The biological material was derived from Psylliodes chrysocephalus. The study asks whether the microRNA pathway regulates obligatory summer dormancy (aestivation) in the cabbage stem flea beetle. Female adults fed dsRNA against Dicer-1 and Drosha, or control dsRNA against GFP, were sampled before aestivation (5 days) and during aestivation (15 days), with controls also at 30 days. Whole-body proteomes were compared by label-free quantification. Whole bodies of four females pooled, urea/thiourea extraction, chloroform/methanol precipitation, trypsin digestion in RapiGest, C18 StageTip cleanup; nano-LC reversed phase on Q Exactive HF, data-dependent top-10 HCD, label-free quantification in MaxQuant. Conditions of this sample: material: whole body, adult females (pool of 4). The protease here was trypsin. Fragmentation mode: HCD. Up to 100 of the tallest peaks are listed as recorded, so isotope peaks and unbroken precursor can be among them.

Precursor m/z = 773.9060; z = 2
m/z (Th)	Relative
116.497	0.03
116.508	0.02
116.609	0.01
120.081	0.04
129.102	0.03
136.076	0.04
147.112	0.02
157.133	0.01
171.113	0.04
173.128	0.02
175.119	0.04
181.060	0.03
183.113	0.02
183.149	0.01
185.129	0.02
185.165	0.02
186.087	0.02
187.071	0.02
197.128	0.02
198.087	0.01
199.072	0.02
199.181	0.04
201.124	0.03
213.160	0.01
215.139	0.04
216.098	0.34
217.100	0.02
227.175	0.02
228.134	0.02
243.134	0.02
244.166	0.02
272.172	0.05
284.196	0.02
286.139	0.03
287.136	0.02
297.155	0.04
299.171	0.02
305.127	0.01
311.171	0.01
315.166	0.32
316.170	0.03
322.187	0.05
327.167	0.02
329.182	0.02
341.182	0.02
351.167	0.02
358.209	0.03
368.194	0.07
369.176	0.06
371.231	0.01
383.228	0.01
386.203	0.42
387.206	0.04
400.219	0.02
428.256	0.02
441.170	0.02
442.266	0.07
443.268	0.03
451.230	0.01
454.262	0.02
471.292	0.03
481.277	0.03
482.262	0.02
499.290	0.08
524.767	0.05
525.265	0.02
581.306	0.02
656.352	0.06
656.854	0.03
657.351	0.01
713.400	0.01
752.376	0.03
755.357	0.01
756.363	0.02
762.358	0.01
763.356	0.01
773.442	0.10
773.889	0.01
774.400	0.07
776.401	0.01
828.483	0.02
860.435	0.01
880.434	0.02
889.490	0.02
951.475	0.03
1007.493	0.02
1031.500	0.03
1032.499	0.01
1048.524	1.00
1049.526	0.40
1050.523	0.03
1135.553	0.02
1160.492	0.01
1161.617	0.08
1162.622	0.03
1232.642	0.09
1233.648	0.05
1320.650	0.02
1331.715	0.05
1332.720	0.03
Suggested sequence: SQVAIPAQGMIEFR
Probability correct: 99%
Calculated mass: 1545.7973 Da; Error: +0.1 ppm; Matched intensity: 75%; Bond coverage: 10 of 13; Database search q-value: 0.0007; Species: Psylliodes chrysocephalus; Measured neutral mass: 1545.797 Da; Residues the ladder does not order: S1-Q2, G9-I11
Peak labels:
120.08: F immonium
157.13: AI-28 internal
171.11: VA internal
175.12: y1
185.13: AI internal
186.09: QG internal
198.09: b2-18
199.07: b2-17
215.14: IE-28 internal
216.10: b2
217.10: b2 iso1
228.13: QV internal
243.13: IE internal
284.20: VAI internal
297.16: b3-18
299.17: QVA internal
315.17: b3
316.17: b3 iso1
322.19: y2
358.21: a4
368.19: b4-18
369.18: b4-17
386.20: b4
387.21: b4 iso1
451.23: y3
471.29: a5
481.28: b5-18
482.26: b5-17
499.29: b5
524.77: y9^2
525.27: y9^2 iso1
581.31: y10^2
752.38: y6
880.43: y7
951.48: y8
1031.50: y9-17
1032.50: y9-17 iso1
1048.52: y9
1049.53: y9 iso1
1050.52: y9 iso2
1161.62: y10
1162.62: y10 iso1
1232.64: y11
1233.65: y11 iso1
1331.72: y12
1332.72: y12 iso1